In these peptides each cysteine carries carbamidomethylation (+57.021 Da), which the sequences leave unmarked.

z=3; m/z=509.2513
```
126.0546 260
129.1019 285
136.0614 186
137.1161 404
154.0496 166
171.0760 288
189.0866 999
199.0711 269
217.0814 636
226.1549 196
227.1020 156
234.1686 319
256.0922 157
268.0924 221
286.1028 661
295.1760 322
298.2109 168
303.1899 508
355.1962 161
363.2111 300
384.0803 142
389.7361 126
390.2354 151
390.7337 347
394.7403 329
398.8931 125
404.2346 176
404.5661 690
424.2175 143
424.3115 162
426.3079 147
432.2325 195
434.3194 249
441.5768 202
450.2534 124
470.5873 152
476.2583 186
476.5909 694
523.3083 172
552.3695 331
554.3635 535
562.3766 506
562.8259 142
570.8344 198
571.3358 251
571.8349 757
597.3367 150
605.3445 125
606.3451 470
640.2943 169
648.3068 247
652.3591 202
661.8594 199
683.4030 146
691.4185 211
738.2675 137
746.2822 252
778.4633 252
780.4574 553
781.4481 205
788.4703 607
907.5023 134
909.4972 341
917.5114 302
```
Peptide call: SES[Phospho]PKEPEQLR[Label:13C(6)15N(4)]K[Label:13C(6)15N(2)], 98%
Mods: phosphorylation on S3, a heavy SILAC label on R11 and a heavy SILAC label on K12; Mass error: +1.1 ppm; Share of listed intensity explained: 46%; Bond coverage: 8 of 11
Ions assigned:
  137.1161 y1-H2O+
  189.0866 a2+
  199.0711 b2-H2O+
  217.0814 b2+
  226.1549 internal-PK
  227.1020 internal-EP
  286.1028 b3-H3PO4+
  355.1962 internal-PKE
  384.0803 b3+
  394.7403 y6++
  434.3194 y3+
  450.2534 y7-H2O++
  476.5909 precursor-H3PO4+++
  523.3083 y8++
  562.3766 y4+
  562.8259 y9-H2O++
  571.8349 y9++
  606.3451 y10-H3PO4++
  640.2943 b6-H3PO4+
  691.4185 y5+
  738.2675 b6+
  788.4703 y6+
  917.5114 y7+

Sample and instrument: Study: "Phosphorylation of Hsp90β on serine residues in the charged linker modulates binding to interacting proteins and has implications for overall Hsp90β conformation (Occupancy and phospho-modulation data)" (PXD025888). The analysed material came from Homo sapiens. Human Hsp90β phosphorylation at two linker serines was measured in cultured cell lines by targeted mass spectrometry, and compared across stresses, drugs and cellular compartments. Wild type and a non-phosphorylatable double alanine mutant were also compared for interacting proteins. Instrument: Orbitrap Fusion.